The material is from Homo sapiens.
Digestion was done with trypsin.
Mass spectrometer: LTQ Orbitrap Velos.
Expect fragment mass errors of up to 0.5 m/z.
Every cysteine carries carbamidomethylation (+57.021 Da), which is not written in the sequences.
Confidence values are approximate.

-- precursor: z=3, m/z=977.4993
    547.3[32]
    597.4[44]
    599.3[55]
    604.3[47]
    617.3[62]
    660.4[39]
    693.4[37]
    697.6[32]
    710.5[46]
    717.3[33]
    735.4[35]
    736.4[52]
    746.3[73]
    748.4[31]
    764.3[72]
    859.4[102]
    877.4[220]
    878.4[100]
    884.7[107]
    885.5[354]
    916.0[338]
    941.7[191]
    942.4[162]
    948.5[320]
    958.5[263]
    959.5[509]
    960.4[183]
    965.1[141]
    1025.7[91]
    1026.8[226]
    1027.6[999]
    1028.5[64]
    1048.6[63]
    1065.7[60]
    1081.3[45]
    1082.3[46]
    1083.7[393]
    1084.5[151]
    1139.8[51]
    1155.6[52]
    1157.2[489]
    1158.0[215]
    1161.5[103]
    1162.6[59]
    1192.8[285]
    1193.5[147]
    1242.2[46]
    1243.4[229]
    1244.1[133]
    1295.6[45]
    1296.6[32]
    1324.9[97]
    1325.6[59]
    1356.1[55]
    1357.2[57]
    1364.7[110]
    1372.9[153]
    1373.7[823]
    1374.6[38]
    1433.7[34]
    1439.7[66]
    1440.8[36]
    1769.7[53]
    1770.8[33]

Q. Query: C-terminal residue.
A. Arginine (R)

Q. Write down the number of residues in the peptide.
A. Residue count: 25.

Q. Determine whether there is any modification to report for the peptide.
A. Reportable modification: yes; a SILAC label on K21 and a heavy SILAC label on R25.

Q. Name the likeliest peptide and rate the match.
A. SPPYTAFLGNLPYDVTEESIK(+4)EFFR(+6)
Conf.: 0.99

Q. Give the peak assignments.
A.
- y4, 604.3
- y5, 736.4
- y8, 1065.7
- y10, 1295.6
- y14^2+, 885.5
- y17^2+, 1027.6
- y18^2+, 1083.7
- y19^2+, 1157.2
- y20^2+, 1193.5
- y21^2+, 1243.4
- y23^2+, 1373.7
- y24^3+, 948.5
- b6, 617.3
- b7, 764.3
- b8, 877.4
- b11, 1161.5
- y23-H2O^2+, 1364.7
- b6-H2O, 599.3
- b8-H2O, 859.4
- b8 isotope, 878.4
- b11 isotope, 1162.6
- y10 isotope, 1296.6

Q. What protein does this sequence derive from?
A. Eukaryotic translation initiation factor 4B (EIF4B, P23588), residues 93 to 117.

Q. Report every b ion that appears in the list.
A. b6, b7, b8 and b11.

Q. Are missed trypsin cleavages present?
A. It has none.

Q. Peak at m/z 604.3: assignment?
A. m/z 604.3 is identified as y4, representing the last 4 residues (EFFR), charge 1+.